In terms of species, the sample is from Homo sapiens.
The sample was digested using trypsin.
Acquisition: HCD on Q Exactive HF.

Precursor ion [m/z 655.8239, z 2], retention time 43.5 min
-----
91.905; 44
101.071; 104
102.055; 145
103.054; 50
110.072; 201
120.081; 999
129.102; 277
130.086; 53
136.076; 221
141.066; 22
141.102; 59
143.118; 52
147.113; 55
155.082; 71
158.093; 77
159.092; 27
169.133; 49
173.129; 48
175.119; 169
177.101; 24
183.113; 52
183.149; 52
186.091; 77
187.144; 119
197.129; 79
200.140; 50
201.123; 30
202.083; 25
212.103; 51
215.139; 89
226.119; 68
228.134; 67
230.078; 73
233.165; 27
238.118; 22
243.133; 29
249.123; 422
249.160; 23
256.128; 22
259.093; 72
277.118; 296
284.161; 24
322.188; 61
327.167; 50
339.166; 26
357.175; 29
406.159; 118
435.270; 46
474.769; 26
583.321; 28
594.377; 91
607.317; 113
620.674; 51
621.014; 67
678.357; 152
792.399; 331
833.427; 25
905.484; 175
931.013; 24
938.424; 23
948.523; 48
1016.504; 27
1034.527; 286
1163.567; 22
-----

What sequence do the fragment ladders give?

At charge 2+, a precursor m/z of 655.8239 gives a neutral mass of 1309.633 Da.

y-ion ladder, read starting at the C-terminus, from H2O plus a proton (19.018):
y1 175.119: +156.101 = R
y2 322.188: +147.069 = F
y3 435.270: +113.082 = L/I
y4 607.317: +172.047 = D(+57.02)
y5 678.357: +71.040 = A
y6 792.399: +114.042 = N
y7 905.484: +113.085 = L/I
y8 1034.527: +129.043 = E
y9 1163.567: +129.040 = E
From the last y ion to the intact peptide (MH+): 147.07 = F

The b ladder begins at 1.007 (a proton) and is read from the N-terminus:
b2 277.118: +276.111 = tentatively E + F, order unknown
b3 406.159: +129.041 = E

The peptide assignment is FEELNAD(+57.02)LFR, for which the calculated mass is 1309.630 Da. These steps cannot tell L from I.

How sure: fairly high
Interpreted peaks: {"y1": 175.119, "y2": 322.188, "y3": 435.270, "y4": 607.317, "y5": 678.357, "y6": 792.399, "y7": 905.484, "y8": 1034.527, "y9": 1163.567, "b2": 277.118, "b3": 406.159, "y1-NH3": 158.093, "a2": 249.123, "internal-LN-CO": 200.140, "internal-EL-CO": 215.139, "internal-LN": 228.134, "internal-EL": 243.133, "internal-EE": 259.093, "internal-ELN-H2O": 339.166, "internal-ELN": 357.175, "Imm-E": 102.055, "Imm-F": 120.081}